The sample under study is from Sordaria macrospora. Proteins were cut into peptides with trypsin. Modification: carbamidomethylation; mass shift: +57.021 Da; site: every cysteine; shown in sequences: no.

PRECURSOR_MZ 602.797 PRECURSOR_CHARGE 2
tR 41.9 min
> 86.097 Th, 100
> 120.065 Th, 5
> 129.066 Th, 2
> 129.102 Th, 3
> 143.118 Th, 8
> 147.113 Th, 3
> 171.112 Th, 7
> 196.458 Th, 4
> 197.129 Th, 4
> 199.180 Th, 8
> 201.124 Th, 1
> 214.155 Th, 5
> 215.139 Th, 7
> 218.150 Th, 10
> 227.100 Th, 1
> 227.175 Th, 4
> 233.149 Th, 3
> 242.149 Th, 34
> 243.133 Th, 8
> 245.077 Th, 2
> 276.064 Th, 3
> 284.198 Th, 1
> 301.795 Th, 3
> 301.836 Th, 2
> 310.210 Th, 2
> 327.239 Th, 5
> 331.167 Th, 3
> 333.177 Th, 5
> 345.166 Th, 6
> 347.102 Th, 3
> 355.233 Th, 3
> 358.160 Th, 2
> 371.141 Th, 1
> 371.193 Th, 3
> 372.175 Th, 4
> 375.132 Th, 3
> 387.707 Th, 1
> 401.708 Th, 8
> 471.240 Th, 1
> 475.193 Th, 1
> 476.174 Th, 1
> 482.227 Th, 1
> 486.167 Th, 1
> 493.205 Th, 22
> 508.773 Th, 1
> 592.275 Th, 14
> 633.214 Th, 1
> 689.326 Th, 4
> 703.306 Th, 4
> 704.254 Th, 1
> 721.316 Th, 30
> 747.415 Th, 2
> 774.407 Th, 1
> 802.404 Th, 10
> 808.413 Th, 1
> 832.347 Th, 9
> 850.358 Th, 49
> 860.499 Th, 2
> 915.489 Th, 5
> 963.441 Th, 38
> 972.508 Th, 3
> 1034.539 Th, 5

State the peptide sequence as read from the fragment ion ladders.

The precursor's neutral mass is 1203.579 Da, given m/z 602.797 and charge 2+.

Starting from water plus a proton (19.018), the y series reads from the C-terminus:
y1 147.113: +128.095 = K
y2 218.150: +71.037 = A
y3 333.177: +115.027 = D
y4 493.205: +160.028 = C(+57.02)
y5 592.275: +99.070 = V
y6 721.316: +129.041 = E
y7 850.358: +129.042 = E
y8 963.441: +113.083 = L/I
Subtract the last y ion from the whole peptide (MH+): 241.15 = a gap that could be L/I + Q

The b series is read from the N-terminus and starts from a proton (1.007):
b ion 129.066: +128.059 = a gap that could be Q, or A + G
b ion 242.149: +113.083 = L/I
b ion 355.233: +113.084 = L/I

Putting the steps together: [128.059]LLEEVCDAK. This is not a full sequence. L is written for L/I.

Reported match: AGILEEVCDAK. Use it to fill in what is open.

128.059 = AG (calculated 128.059)
Calculated mass 1203.581 Da; observed 1203.579 Da.

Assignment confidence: secure, 99%
Matched peaks: 86.097 imm L/I, 129.066 b2, 129.102 y1-H2O, 143.118 int GI-CO, 147.113 y1, 171.112 int GI, 199.180 int IL-CO, 201.124 y2-NH3, 214.155 a3, 215.139 int LE-CO, 218.150 y2, 227.175 int IL, 242.149 b3, 243.133 int LE, 276.064 int CD, 284.198 int GIL, 327.239 a4, 333.177 y3, 347.102 int CDA, 355.233 b4, 358.160 int EEV, 372.175 int LEE, 375.132 int VCD, 471.240 int LEEV, 475.193 y4-H2O, 482.227 y8 2+, 493.205 y4, 592.275 y5, 703.306 y6-H2O, 721.316 y6, 832.347 y7-H2O, 850.358 y7, 963.441 y8